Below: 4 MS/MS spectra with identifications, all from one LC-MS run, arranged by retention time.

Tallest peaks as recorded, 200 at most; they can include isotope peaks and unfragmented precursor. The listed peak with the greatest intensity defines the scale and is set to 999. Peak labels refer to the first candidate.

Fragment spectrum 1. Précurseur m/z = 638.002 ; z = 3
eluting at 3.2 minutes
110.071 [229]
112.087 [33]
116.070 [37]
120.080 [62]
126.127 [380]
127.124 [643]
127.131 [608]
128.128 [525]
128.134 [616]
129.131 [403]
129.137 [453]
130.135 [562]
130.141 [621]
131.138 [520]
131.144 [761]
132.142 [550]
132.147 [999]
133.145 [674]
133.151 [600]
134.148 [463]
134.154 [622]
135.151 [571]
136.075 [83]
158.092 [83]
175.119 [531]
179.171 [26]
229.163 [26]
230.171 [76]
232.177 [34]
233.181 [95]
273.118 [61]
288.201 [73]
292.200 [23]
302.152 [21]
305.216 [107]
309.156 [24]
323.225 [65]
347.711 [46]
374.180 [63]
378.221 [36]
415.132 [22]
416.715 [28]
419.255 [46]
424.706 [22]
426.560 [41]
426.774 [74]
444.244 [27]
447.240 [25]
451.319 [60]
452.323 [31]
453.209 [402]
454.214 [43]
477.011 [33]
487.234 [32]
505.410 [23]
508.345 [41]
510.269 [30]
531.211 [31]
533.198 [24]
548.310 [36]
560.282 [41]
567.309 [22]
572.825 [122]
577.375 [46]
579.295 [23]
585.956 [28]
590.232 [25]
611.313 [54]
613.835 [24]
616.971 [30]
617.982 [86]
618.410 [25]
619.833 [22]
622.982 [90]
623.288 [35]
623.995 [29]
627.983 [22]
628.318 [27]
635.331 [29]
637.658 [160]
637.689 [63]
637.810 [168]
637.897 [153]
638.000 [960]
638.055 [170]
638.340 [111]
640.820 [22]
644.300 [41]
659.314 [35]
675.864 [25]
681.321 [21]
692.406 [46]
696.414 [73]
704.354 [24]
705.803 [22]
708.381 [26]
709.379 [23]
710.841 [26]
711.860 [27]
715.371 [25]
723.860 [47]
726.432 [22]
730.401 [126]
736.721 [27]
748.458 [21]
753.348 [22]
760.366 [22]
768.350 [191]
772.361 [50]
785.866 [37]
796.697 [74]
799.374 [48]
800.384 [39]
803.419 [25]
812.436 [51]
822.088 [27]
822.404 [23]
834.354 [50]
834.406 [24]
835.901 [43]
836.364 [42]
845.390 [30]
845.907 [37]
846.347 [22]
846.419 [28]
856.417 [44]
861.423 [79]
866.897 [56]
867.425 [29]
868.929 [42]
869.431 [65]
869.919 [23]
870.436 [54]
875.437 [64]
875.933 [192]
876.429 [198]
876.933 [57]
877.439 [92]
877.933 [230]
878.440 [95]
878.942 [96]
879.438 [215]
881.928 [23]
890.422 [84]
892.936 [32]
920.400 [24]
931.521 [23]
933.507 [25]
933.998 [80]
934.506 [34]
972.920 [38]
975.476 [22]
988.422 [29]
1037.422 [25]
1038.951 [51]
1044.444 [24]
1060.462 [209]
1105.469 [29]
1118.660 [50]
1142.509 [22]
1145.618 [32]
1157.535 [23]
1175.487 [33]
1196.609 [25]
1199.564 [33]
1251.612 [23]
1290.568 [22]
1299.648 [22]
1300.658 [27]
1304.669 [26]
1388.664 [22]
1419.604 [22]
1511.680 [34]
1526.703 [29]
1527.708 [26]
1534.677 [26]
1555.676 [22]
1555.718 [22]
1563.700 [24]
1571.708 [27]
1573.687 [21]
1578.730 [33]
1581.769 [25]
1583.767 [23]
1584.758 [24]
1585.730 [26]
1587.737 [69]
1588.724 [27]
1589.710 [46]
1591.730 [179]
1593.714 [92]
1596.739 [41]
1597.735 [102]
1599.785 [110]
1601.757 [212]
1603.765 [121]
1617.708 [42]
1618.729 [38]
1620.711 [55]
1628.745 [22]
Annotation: 132.15 [reporter], 638.00 [precursor^3], 131.14 [reporter], 133.15 [reporter], 127.12 [reporter], 134.15 [reporter], 130.14 [reporter], 128.13 [reporter], 127.13 [reporter], 133.15 [reporter], 135.15 [reporter], 130.14 [reporter], 132.14 [reporter], 175.12 [y1], 128.13 [reporter], 131.14 [reporter], 134.15 [reporter], 129.14 [reporter], 129.13 [reporter], 453.21 [y3], 126.13 [reporter], 1060.46 [y8], 768.35 [y6], 730.40 [b7^2], 572.83 [b4^2], 305.22 [intact tag], 136.08 [Y immonium], 158.09 [y1-NH3], 426.77 [b2^2], 869.43 [b9^2], 273.12 [y2-NH3], 454.21 [y3 iso1], 1175.49 [y9], 112.09 [R-NH3 immonium], 803.42 [b8-NH3^2], 681.32 [y5]
Putative IDs:
1. (+304.21)-K(+304.21)DYESLDYDR, 95%

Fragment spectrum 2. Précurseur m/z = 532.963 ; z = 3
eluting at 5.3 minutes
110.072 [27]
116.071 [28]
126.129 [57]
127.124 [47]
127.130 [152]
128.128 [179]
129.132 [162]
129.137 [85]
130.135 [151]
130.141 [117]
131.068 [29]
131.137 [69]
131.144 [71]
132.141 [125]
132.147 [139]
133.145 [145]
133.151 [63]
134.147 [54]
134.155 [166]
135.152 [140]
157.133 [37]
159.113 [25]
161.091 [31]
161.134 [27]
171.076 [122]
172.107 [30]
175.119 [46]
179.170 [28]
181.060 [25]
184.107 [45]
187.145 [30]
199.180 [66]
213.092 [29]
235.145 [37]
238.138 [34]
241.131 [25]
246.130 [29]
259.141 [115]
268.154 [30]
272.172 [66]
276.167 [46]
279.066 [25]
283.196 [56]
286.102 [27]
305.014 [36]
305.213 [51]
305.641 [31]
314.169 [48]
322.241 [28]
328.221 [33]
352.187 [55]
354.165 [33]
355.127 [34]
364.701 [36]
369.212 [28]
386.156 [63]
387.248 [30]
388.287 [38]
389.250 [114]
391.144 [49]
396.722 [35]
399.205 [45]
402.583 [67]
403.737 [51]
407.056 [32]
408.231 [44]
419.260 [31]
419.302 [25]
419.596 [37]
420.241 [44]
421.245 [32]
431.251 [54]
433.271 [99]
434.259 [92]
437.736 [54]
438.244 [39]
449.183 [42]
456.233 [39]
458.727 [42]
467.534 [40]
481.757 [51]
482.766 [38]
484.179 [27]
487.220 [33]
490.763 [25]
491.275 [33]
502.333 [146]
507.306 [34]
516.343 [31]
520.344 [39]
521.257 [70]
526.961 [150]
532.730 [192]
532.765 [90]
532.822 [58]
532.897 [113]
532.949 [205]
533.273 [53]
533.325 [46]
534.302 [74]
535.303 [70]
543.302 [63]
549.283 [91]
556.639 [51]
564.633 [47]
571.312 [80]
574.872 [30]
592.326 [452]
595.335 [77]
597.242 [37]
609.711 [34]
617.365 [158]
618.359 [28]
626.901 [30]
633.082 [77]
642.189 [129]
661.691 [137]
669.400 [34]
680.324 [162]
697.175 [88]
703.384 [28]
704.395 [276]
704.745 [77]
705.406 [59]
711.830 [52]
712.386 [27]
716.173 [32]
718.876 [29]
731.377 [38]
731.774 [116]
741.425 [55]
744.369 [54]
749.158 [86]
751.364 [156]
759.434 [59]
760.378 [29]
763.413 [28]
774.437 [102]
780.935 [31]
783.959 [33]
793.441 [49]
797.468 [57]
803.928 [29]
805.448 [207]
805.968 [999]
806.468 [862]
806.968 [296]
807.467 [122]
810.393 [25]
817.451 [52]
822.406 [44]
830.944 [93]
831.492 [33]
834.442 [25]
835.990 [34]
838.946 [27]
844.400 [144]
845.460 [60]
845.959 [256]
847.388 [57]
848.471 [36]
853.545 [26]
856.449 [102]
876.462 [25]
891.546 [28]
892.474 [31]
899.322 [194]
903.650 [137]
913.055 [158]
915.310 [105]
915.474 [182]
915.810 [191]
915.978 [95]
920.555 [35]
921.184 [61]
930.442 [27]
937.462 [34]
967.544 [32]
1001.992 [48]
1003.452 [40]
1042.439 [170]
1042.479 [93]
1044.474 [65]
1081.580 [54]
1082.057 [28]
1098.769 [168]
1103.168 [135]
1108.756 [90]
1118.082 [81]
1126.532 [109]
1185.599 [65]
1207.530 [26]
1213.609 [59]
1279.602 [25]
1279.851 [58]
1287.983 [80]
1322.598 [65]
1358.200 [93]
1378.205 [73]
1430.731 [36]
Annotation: 592.33 [b3], 704.40 [y6], 805.45 [y7], 128.13 [reporter], 134.16 [reporter], 129.13 [reporter], 617.37 [y5], 127.13 [reporter], 130.14 [reporter], 526.96 [precursor-H2O^3], 502.33 [y4], 133.15 [reporter], 135.15 [reporter], 132.15 [reporter], 132.14 [reporter], 130.14 [reporter], 259.14 [y2-NH3], 389.25 [y3], 774.44 [b5-H2O], 129.14 [reporter], 131.14 [reporter], 131.14 [reporter], 133.15 [reporter], 126.13 [reporter], 437.74 [y8-H2O^2], 134.15 [reporter], 305.21 [intact tag], 127.12 [reporter], 175.12 [y1], 276.17 [y2], 507.31 [a2], 892.47 [y8]
Putative IDs:
1. (+304.21)-TEGISTSDIITR, 99%

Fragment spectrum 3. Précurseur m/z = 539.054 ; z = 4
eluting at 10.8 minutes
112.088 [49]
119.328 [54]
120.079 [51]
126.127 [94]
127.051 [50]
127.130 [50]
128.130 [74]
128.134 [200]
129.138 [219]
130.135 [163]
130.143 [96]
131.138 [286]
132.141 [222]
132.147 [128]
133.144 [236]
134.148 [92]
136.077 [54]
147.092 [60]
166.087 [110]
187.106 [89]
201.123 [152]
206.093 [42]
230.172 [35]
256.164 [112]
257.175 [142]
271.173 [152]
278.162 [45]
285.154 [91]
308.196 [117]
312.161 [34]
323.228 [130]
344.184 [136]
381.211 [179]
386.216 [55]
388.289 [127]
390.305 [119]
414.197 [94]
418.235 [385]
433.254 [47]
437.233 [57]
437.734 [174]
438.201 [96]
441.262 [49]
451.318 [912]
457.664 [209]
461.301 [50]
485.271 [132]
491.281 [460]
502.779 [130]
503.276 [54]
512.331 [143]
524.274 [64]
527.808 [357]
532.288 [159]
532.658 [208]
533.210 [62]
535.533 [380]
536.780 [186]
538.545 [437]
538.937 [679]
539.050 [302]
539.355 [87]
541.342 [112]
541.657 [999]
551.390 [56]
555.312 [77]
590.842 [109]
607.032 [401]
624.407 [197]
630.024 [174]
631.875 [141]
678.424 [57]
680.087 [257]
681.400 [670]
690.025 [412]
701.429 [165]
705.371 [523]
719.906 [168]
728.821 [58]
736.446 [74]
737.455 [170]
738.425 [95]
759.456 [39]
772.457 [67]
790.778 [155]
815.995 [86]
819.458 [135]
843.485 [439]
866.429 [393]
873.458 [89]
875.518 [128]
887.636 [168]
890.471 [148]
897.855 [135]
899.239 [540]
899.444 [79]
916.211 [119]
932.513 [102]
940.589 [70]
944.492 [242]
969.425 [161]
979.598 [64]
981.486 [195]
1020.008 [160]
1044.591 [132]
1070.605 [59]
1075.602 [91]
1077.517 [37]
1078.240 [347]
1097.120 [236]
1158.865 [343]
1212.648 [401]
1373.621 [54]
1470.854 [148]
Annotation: 451.32 [y1], 705.37 [b4], 491.28 [b2], 131.14 [reporter], 133.14 [reporter], 132.14 [reporter], 129.14 [reporter], 128.13 [reporter], 130.14 [reporter], 631.88 [y9^2], 132.15 [reporter], 130.14 [reporter], 126.13 [reporter], 134.15 [reporter], 1075.60 [b8], 873.46 [b6-H2O], 128.13 [reporter], 736.45 [y4], 127.13 [reporter], 433.25 [y5^2]
Putative IDs:
1. (+304.21)-GEVDVSLANVEGDLK(+304.21), 90%

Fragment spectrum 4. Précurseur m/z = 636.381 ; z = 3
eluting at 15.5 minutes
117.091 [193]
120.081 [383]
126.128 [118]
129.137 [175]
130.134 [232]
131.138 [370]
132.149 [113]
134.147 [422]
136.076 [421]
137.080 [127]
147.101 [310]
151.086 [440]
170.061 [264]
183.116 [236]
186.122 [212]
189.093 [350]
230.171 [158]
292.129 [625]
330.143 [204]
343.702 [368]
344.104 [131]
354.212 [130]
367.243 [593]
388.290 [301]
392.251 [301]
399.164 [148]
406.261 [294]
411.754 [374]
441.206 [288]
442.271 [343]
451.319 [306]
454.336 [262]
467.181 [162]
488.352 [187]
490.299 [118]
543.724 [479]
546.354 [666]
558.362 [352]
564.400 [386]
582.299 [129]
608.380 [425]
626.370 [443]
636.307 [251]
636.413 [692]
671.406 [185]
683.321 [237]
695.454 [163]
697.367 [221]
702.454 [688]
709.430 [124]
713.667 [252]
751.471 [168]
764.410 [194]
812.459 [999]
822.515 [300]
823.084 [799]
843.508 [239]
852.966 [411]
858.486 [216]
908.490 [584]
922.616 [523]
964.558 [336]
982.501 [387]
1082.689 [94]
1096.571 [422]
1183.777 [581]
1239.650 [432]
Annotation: 546.35 [b2], 134.15 [reporter], 136.08 [Y immonium], 564.40 [y2], 131.14 [reporter], 451.32 [y1], 822.52 [b4], 130.13 [reporter], 129.14 [reporter], 695.45 [y3], 709.43 [b3], 126.13 [reporter], 132.15 [reporter]
Putative IDs:
1. (+304.21)-IQYLVYQMLK(+304.21), 90%

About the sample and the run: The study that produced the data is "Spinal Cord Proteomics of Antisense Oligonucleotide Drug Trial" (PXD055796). The sample was obtained from Homo sapiens. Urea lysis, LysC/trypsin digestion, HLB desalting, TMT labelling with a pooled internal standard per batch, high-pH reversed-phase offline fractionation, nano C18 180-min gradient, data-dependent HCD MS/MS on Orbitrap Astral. Sample conditions: run type: fraction series; material: spinal cord tissue; extract: high-pH reversed-phase peptide fraction; fraction: 60. Digestion enzyme: trypsin. Acquisition: HCD on Orbitrap Astral.